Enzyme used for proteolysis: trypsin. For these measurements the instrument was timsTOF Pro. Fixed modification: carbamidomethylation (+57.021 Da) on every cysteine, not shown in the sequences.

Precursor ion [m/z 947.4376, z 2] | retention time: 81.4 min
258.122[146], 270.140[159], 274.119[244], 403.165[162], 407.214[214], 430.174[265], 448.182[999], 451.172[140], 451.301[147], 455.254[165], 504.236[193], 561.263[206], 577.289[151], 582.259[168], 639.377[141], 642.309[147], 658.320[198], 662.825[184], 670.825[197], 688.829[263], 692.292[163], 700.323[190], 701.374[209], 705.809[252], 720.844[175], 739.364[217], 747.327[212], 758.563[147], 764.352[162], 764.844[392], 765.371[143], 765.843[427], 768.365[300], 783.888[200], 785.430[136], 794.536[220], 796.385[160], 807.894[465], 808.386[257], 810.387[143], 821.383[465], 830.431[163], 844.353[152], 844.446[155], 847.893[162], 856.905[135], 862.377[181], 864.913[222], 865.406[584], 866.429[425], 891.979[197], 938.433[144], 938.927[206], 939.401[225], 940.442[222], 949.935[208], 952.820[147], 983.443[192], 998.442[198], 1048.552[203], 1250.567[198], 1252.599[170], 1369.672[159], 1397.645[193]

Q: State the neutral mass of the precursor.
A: 1892.861 Da, which is the difference m/z − 1.00728 multiplied by 2.

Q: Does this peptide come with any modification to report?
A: No, nothing to report.

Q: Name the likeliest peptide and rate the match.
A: LCSSPVSMVHLADMLSF
ID confidence: very strong

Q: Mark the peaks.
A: 448.18 b4+, 821.38 b15++, 764.84 b14++, 430.17 b4-H2O+, 274.12 b2+, 864.91 b16++, 938.93 parent-NH3++, 1250.57 y11+, 1397.65 b13+, 862.38 b8+, 796.39 y7+, 844.35 b8-H2O+, 938.43 parent-H2O++

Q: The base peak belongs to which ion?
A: m/z 448.182 is identified as b4+, representing the first 4 residues (LCSS), charge 1+.

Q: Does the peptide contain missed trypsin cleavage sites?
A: No site was missed.